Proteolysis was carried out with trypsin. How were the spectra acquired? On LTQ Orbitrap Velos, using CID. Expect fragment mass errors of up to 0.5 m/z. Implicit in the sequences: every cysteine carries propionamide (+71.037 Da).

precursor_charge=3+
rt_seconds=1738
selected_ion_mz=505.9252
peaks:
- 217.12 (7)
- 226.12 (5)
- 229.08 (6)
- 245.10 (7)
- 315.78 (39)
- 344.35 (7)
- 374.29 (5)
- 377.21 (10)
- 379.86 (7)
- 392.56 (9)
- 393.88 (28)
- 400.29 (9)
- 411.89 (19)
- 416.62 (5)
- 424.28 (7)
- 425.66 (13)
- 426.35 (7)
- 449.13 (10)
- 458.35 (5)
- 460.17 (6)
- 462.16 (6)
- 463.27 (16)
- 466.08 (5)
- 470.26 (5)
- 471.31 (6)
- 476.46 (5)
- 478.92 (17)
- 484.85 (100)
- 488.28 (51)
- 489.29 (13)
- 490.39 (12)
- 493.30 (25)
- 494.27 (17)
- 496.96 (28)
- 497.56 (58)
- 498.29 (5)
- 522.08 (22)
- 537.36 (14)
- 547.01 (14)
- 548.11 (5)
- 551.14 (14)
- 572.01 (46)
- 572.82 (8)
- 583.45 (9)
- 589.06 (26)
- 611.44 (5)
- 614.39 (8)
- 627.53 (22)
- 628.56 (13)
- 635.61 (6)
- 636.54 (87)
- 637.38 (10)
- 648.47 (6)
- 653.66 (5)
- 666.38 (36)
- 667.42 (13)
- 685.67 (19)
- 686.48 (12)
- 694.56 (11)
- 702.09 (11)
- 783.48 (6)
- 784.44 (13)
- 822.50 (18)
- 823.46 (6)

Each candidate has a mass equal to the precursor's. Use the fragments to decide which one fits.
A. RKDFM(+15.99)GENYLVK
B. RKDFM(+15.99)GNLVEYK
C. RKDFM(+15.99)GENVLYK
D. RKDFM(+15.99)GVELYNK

Selected: D, RKDFM(+15.99)GVELYNK.

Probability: 99%
Fragment assignments:
424.28 y3
537.36 y4
666.38 y5
822.50 y7
411.89 y7++
400.29 b3
694.56 b5
425.66 b7++
547.01 b9++
685.67 b11++
667.42 y5 iso1
823.46 y7 iso1